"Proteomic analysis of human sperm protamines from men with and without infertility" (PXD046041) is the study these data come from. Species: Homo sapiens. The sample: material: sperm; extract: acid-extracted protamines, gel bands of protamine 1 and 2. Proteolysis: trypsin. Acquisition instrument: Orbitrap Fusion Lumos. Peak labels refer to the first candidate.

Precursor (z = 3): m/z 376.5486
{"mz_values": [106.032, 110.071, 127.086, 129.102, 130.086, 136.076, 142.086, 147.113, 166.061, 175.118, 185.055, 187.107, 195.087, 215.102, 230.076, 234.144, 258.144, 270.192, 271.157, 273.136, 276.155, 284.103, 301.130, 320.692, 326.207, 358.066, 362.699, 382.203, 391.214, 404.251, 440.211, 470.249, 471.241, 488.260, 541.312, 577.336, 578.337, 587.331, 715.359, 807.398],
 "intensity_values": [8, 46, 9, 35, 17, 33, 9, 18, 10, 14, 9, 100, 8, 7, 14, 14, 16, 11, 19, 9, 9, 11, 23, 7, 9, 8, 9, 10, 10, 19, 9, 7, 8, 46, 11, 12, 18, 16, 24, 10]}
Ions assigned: 147.11 is y1 +K, 234.14 is y2 +S, 404.25 is y4 +GL, 541.31 is y5 +H, 271.16 is y5++, 320.69 is y6++ +V, 270.19 is b2 +RL, 488.26 is b3 +W(+31.99), 587.33 is b4 +V, 362.70 is b5++ +H, 391.21 is b6++ +G, 129.10 is y1-H2O, 130.09 is y1-NH3, 127.09 is b2-NH3++, 470.25 is b3-H2O, 471.24 is b3-NH3, 382.20 is b6-H2O++, 195.09 is internal HG, 258.14 is internal GLS, 110.07 is imm H
Candidates: {"RLW(+31.99)VHGLSK": "90%"}
Modifications: dioxidation on W3
Chemical formula: C51H82N16O13
Calculated monoisotopic mass: 1126.6247 Da
Share of listed intensity explained: 49%
Cleavages seen: 7 of 8
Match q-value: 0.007
Neutral mass: 1126.624 Da
Residues whose order the peaks leave open: R1-L2